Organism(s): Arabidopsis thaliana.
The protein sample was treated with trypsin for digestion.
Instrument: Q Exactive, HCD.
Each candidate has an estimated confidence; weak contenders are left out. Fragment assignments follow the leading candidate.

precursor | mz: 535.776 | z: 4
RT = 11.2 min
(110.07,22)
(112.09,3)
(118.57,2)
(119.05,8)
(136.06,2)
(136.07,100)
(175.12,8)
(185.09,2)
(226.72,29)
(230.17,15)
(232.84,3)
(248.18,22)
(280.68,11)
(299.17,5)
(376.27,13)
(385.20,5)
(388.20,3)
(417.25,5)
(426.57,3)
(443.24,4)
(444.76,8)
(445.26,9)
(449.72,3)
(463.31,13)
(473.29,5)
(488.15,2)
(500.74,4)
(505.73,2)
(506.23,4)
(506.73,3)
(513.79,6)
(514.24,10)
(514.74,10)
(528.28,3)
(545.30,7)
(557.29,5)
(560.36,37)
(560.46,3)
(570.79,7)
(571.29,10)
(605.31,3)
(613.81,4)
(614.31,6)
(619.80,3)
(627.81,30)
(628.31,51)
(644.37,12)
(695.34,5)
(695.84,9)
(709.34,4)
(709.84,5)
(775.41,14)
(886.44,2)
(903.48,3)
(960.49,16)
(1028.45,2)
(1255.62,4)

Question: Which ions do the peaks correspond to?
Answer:
110.07,imm. H
112.09,imm. R-NH3
136.07,imm. Y
185.09,internal PS
230.17,cleaved tag
280.68,y3++
376.27,y1
385.20,b4++
449.72,b5++
463.31,y2
505.73,b6-NH3++
514.24,b6++
560.36,y3
627.81,b8++
709.34,b9++
709.84,b9++ isotope

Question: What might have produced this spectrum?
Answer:
* (+229.16)-MHRDEEINYYPSK(+229.16) 0.99